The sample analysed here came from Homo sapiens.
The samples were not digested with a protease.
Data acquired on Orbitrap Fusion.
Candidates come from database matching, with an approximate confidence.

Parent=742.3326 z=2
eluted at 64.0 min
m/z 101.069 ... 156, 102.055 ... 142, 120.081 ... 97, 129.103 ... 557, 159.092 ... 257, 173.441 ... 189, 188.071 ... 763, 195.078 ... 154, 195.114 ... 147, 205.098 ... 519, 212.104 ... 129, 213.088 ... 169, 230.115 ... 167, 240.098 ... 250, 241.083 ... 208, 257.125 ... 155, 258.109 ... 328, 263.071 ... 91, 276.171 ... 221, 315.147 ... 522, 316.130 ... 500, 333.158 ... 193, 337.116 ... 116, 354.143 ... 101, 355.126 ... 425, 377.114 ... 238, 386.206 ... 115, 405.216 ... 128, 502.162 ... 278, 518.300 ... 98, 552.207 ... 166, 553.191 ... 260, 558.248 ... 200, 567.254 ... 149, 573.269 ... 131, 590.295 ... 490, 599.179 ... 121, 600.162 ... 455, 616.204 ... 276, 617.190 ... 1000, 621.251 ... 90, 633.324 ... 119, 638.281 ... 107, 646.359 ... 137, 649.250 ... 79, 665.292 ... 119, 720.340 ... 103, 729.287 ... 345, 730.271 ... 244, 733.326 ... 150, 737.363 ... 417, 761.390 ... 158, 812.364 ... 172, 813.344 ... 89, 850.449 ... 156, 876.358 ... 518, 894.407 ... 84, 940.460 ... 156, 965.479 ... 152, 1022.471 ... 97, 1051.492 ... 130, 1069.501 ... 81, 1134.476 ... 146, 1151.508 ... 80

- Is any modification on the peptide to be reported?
  Yes, it is modified: oxidation on M4.

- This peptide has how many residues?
  11 amino acid residues.

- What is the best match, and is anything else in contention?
  QENM(ox)DLFKEQW
Match confidence: 99%
Other possibilities: -

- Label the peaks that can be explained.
  102.06 immonium E | 120.08 immonium F | 159.09 immonium W | 205.10 y1 | 230.12 a2 | 240.10 b2-H2O | 241.08 b2-NH3 | 258.11 b2 | 263.07 internal M(ox)D | 276.17 internal FK | 315.15 y2-H2O | 316.13 y2-NH3 | 333.16 y2 | 354.14 b3-H2O | 355.13 b3-NH3 | 377.11 internal NM(ox)D | 386.21 internal KEQ | 405.22 internal FKE | 502.16 b4-NH3 | 518.30 internal LFKE | 567.25 b9-H2O^2 | 573.27 y4-NH3 | 590.30 y4 | 616.20 b5-H2O | 617.19 b5-NH3 | 720.34 y5-NH3 | 729.29 b6-H2O | 730.27 b6-NH3 | 733.33 prec-H2O^2 | 737.36 y5 | 850.45 y6 | 876.36 b7-H2O | 965.48 y7 | 1022.47 b8 | 1134.48 b9-NH3 | 1151.51 b9

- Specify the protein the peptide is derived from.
  Catenin alpha-1 (CTNNA1, P35221), residues 481 to 491.

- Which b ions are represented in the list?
  b2, b8 and b9.

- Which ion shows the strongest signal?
  m/z 617.190 is labelled b5-NH3, which refers to the first 5 residues (QENMD), charge 1+ after loss of ammonia.

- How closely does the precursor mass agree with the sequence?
  The error is +3.9 ppm, given a calculated m/z of 742.3297.